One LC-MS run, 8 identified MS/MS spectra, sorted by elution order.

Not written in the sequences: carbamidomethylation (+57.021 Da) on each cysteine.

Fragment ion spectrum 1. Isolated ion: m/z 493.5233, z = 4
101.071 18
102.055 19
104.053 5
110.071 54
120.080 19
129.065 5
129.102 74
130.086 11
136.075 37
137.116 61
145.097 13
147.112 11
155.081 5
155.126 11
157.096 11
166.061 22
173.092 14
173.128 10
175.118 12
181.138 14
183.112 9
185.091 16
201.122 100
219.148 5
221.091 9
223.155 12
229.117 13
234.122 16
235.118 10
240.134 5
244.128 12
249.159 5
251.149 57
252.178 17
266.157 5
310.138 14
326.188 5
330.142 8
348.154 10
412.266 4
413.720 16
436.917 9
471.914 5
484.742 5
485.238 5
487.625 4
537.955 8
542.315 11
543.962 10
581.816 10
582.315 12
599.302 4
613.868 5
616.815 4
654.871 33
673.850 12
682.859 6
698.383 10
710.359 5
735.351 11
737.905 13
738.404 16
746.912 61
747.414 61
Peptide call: DLLHPSPEEEKRKHKK
Posterior probability: 90%
Runners-up: n/a
Bond coverage: 7 of 15
Protein's organism: Homo sapiens
Measured neutral mass: 1970.064 Da
Labelled peaks: [(147.112, "y1"), (412.266, "y3"), (654.871, "y10²⁺"), (436.917, "y10³⁺"), (698.383, "y11²⁺"), (746.912, "y12²⁺"), (543.962, "y13³⁺"), (229.117, "b2"), (240.134, "b4²⁺"), (129.102, "y1-H2O"), (130.086, "y1-NH3"), (737.905, "y12-H2O²⁺"), (738.404, "y12-NH3²⁺"), (201.122, "a2"), (102.055, "immonium E"), (110.071, "immonium H"), (747.414, "y12²⁺ 13C")]

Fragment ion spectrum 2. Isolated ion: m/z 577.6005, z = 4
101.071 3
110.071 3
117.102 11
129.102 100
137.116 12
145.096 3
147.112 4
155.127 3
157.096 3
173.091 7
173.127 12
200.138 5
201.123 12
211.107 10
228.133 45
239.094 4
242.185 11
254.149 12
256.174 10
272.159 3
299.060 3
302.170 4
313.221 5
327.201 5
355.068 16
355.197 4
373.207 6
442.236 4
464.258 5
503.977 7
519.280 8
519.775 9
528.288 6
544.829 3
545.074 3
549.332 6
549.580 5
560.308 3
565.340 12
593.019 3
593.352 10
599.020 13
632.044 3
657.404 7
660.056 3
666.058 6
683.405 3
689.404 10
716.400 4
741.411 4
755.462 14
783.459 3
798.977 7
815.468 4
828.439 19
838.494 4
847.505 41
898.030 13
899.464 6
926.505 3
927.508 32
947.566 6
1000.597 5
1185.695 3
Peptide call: LKATVTPSPVKGKGKVGRPTASK
Posterior probability: 99%
Runners-up: n/a
Bond coverage: 14 of 22
Protein's organism: Homo sapiens
Measured neutral mass: 2306.373 Da
Labelled peaks: [(147.112, "y1"), (716.400, "y7"), (815.468, "y8"), (1000.597, "y10"), (1185.695, "y12"), (593.352, "y12²⁺"), (657.404, "y13²⁺"), (755.462, "y15²⁺"), (503.977, "y15³⁺"), (798.977, "y16²⁺"), (847.505, "y17²⁺"), (565.340, "y17³⁺"), (898.030, "y18²⁺"), (599.020, "y18³⁺"), (947.566, "y19²⁺"), (632.044, "y19³⁺"), (689.404, "y21³⁺"), (549.332, "y22⁴⁺"), (242.185, "b2"), (313.221, "b3"), (129.102, "y1-H2O"), (838.494, "y17-H2O²⁺"), (254.149, "internal ATV-H2O"), (272.159, "internal ATV"), (302.170, "internal TVT"), (373.207, "internal ATVT"), (549.580, "y22⁴⁺ 13C")]

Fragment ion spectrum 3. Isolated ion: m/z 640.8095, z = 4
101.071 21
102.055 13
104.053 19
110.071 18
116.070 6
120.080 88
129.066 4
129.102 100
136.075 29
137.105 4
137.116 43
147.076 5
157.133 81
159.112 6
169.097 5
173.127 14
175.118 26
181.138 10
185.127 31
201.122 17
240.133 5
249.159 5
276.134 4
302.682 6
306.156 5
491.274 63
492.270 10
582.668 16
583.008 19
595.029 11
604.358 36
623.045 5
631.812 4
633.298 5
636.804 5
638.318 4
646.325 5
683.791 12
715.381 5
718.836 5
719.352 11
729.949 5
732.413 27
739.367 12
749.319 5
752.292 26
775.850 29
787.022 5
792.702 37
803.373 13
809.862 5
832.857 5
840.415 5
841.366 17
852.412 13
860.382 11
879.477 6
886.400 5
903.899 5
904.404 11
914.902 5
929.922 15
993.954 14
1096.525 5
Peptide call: ALSSSKQSSSSRDDNMFQIGKMR
Posterior probability: 99%
Runners-up: n/a
Bond coverage: 13 of 22
Protein's organism: Homo sapiens
Measured neutral mass: 2559.209 Da
Labelled peaks: [(175.118, "y1"), (306.156, "y2"), (491.274, "y4"), (604.358, "y5"), (302.682, "y5²⁺"), (732.413, "y6"), (879.477, "y7"), (886.400, "y15²⁺"), (929.922, "y16²⁺"), (993.954, "y17²⁺"), (792.702, "y21³⁺"), (623.045, "y22⁴⁺"), (185.127, "b2"), (718.836, "b14²⁺"), (775.850, "b15²⁺"), (841.366, "b16²⁺"), (914.902, "b17²⁺"), (715.381, "y6-NH3"), (832.857, "b16-NH3²⁺"), (157.133, "a2"), (173.127, "internal LS-CO"), (201.122, "internal LS"), (276.134, "internal FQ"), (101.071, "immonium Q"), (104.053, "immonium M"), (120.080, "immonium F")]

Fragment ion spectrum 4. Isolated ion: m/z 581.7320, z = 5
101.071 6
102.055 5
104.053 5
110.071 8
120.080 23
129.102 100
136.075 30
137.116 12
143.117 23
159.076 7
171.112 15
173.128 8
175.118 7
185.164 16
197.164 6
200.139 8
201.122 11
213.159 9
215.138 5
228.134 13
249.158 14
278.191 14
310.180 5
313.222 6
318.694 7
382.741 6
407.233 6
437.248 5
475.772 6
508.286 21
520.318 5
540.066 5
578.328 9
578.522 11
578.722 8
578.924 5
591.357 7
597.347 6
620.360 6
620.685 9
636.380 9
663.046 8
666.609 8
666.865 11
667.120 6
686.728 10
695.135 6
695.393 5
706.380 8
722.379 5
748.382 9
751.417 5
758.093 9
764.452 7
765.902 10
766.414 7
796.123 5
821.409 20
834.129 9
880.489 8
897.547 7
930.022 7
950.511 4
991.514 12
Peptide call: KLYDIDVAKVNTLIRPDGEKKAYVR
Posterior probability: 99%
Runners-up: n/a
Bond coverage: 13 of 24
Protein's organism: Homo sapiens
Measured neutral mass: 2903.624 Da
Labelled peaks: [(175.118, "y1"), (437.248, "y3"), (508.286, "y4"), (636.380, "y5"), (318.694, "y5²⁺"), (382.741, "y6²⁺"), (475.772, "y8²⁺"), (880.489, "y15²⁺"), (930.022, "y16²⁺"), (663.046, "y17³⁺"), (686.728, "y18³⁺"), (758.093, "y20³⁺"), (834.129, "y22³⁺"), (748.382, "b6"), (310.180, "y5-NH3²⁺"), (578.328, "precursor-NH3⁵⁺"), (102.055, "immonium E"), (136.075, "immonium Y")]

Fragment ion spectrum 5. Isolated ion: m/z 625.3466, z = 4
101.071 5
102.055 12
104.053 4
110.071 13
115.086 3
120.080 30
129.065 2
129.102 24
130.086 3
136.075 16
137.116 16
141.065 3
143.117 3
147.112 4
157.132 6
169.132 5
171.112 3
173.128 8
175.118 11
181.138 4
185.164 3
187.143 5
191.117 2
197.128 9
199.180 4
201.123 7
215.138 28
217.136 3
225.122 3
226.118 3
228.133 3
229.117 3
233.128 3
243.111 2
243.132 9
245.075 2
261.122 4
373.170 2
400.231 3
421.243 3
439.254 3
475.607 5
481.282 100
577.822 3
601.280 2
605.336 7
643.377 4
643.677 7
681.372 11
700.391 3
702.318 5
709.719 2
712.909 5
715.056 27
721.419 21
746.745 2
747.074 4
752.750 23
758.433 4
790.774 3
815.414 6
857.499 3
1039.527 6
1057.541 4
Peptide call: ELLTLDEKDPRRLFEGNALLR
Posterior probability: 90%
Runners-up: n/a
Bond coverage: 7 of 20
Protein's organism: Homo sapiens
Measured neutral mass: 2497.357 Da
Labelled peaks: [(175.118, "y1"), (721.419, "y12²⁺"), (481.282, "y12³⁺"), (605.336, "y15³⁺"), (643.677, "y16³⁺"), (681.372, "y17³⁺"), (715.056, "y18³⁺"), (752.750, "y19³⁺"), (243.132, "b2"), (1057.541, "b9"), (712.909, "y12-NH3²⁺"), (225.122, "b2-H2O"), (439.254, "b4-H2O"), (1039.527, "b9-H2O"), (102.055, "a1"), (215.138, "a2"), (201.123, "internal LD-CO"), (229.117, "internal LD"), (245.075, "internal DE"), (373.170, "internal DEK"), (120.080, "immonium F")]

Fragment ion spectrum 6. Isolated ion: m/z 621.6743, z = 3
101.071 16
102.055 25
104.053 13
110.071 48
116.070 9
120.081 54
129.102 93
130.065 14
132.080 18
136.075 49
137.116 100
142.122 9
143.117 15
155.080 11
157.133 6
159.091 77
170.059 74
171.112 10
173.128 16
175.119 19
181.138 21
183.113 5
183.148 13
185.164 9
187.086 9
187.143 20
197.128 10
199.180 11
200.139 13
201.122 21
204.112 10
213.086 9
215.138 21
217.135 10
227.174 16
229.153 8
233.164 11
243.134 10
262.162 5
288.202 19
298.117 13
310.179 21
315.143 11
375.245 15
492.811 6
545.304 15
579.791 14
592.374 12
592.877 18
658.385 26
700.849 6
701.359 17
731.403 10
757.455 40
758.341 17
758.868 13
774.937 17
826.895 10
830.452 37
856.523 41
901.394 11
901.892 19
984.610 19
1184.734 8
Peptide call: WQNSYSIKVVLQELR
Posterior probability: 99%
Runners-up: n/a
Bond coverage: 9 of 14
Measured neutral mass: 1862.001 Da
Labelled peaks: [(175.119, "y1"), (288.202, "y2"), (545.304, "y4"), (658.385, "y5"), (757.455, "y6"), (856.523, "y7"), (984.610, "y8"), (492.811, "y8²⁺"), (1184.734, "y10"), (774.937, "y13²⁺"), (315.143, "b2"), (830.452, "y14-NH3²⁺"), (298.117, "b2-NH3"), (101.071, "immonium Q"), (102.055, "immonium E"), (136.075, "immonium Y"), (159.091, "immonium W")]

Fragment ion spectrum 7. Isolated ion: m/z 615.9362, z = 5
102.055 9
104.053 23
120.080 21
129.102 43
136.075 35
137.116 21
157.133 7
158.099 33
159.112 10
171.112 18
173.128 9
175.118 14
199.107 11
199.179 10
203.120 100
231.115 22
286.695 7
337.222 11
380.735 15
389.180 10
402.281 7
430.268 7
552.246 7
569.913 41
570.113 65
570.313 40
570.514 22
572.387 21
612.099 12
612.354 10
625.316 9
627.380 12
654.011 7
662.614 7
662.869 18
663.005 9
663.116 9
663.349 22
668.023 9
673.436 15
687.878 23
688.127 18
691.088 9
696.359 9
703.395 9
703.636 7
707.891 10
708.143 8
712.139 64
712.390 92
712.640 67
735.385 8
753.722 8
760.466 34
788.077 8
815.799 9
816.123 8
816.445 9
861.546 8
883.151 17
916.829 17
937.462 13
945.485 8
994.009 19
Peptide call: MVPTSDKGRFYAFGRVFSGLVSTGLKVR
Posterior probability: 90%
Runners-up: n/a
Bond coverage: 10 of 27
Protein's organism: Homo sapiens
Measured neutral mass: 3074.645 Da
Labelled peaks: [(175.118, "y1"), (402.281, "y3"), (572.387, "y5"), (286.695, "y5²⁺"), (673.436, "y6"), (337.222, "y6²⁺"), (760.466, "y7"), (380.735, "y7²⁺"), (430.268, "y8²⁺"), (815.799, "y22³⁺"), (883.151, "y24³⁺"), (916.829, "y25³⁺"), (569.913, "y26⁵⁺"), (231.115, "b2"), (203.120, "a2"), (104.053, "immonium M"), (120.080, "immonium F"), (136.075, "immonium Y"), (570.113, "y26⁵⁺ 13C"), (570.313, "y26⁵⁺ 13C2"), (570.514, "y26⁵⁺ 13C3")]

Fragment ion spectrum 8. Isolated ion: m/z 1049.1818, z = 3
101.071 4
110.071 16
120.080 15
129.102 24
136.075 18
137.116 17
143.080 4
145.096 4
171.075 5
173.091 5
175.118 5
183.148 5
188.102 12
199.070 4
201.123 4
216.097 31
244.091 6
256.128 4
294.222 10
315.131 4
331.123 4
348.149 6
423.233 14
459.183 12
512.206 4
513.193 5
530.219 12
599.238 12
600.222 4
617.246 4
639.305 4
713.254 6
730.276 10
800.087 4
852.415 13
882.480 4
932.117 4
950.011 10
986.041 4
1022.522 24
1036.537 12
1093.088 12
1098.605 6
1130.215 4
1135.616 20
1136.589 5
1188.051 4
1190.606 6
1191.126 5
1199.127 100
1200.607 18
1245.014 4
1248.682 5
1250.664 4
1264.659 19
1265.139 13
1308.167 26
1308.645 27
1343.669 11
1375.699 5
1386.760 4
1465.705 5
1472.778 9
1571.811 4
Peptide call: NTDQASMPDNTAAQKVSHLLGINVTDFTR isolated at M+1
Posterior probability: 90%
Runners-up: n/a
Bond coverage: 16 of 28
Protein's organism: Homo sapiens
Measured neutral mass: 3144.524 Da (M+1 peak)
Labelled peaks: [(175.118, "y1"), (423.233, "y3"), (639.305, "y5"), (852.415, "y7"), (1022.522, "y9"), (1135.616, "y10"), (1248.682, "y11"), (1472.778, "y13"), (950.011, "y17²⁺"), (1093.088, "y20²⁺"), (1199.127, "y22²⁺"), (1264.659, "y23²⁺"), (1308.167, "y24²⁺"), (1343.669, "y25²⁺"), (216.097, "b2"), (331.123, "b3"), (459.183, "b4"), (530.219, "b5"), (617.246, "b6"), (1190.606, "y22-NH3²⁺"), (199.070, "b2-NH3"), (512.206, "b5-H2O"), (513.193, "b5-NH3"), (599.238, "b6-H2O"), (600.222, "b6-NH3"), (730.276, "b7-H2O"), (188.102, "a2"), (143.080, "internal AA"), (145.096, "internal TA-CO"), (173.091, "internal TA"), (201.123, "internal VT"), (244.091, "internal DQ"), (315.131, "internal DQA"), (101.071, "immonium Q"), (110.071, "immonium H"), (120.080, "immonium F")]

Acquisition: The sample analysed here came from Homo sapiens. Experimental condition: material: cell lysate; method: SILAC, Q Exactive; silac pair: MCF-10A vs MCF-7. Peptides were produced with trypsin as the protease. For these spectra the fragmentation method was HCD.